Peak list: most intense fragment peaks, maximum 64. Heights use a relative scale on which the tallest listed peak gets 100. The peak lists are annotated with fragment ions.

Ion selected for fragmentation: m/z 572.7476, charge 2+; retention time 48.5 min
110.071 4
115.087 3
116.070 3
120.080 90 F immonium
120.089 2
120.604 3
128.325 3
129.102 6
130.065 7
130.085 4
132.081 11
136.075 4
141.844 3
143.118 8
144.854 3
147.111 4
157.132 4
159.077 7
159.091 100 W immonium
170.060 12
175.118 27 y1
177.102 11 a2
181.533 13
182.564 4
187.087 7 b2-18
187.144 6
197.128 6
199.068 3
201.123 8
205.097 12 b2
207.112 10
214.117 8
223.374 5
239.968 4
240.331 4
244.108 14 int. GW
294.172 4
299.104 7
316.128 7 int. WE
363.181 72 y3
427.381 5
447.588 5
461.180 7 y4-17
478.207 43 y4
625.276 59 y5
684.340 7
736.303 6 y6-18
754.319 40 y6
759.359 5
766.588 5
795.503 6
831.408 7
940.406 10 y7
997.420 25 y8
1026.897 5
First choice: FGWEFN[+0.9840]GMR [99%]
Modified residues: deamidation on N6; Elemental formula: C53H69N13O14S; Monoisotopic mass: 1143.4808 Da; Matched intensity: 71%; Bonds covered: 7 of 8; Observed mass: 1143.481 Da

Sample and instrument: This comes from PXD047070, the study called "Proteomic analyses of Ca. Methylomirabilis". Taxon: Methylomirabilis (SeqCode). Sample details: treatment: methane-dependent complete denitrification; method: LC-MS/MS data-dependent acquisition. Digestion protease: trypsin. The fragments were produced by HCD.